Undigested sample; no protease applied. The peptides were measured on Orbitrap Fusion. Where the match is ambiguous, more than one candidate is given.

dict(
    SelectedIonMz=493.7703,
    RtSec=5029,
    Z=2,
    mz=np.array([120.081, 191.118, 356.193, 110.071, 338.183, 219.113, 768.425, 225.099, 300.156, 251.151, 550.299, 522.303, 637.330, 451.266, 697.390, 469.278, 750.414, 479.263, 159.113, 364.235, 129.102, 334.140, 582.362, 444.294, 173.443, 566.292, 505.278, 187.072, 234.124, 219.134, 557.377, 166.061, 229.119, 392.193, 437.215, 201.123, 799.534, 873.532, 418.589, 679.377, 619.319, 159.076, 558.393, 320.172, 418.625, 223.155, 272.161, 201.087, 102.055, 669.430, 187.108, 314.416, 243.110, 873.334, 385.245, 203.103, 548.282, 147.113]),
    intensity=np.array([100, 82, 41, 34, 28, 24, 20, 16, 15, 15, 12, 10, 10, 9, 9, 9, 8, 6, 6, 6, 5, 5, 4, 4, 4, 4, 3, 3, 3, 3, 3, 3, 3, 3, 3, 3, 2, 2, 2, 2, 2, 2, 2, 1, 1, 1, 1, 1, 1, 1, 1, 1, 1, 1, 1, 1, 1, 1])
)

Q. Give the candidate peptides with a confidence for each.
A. {"AFADIIHSL": 0.99}

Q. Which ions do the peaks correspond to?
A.
- Imm-F, 120.081
- a2, 191.118
- y3, 356.193
- Imm-H, 110.071
- y3-H2O, 338.183
- b2, 219.113
- y7, 768.425
- int HS, 225.099
- int ADI, 300.156
- int IH, 251.151
- y4-H2O, 451.266
- y6, 697.390
- y4, 469.278
- y7-H2O, 750.414
- int DIIH, 479.263
- int IIH, 364.235
- int FAD, 334.140
- y5, 582.362
- int AD, 187.072
- y2, 219.134
- int DI, 229.119
- y2-H2O, 201.123
- y6-H2O, 679.377
- int AD-CO, 159.076
- int IH-CO, 223.155

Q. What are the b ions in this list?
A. b2.

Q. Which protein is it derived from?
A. Acyl-CoA (8-3)-desaturase (FADS1, O60427), residues 422 to 430.

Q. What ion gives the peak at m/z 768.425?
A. The signal at m/z 768.425 is annotated y7: the last 7 residues (ADIIHSL), charge 1+.

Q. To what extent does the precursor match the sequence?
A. That is an error of +2.8 ppm, since the calculated m/z is 493.7689.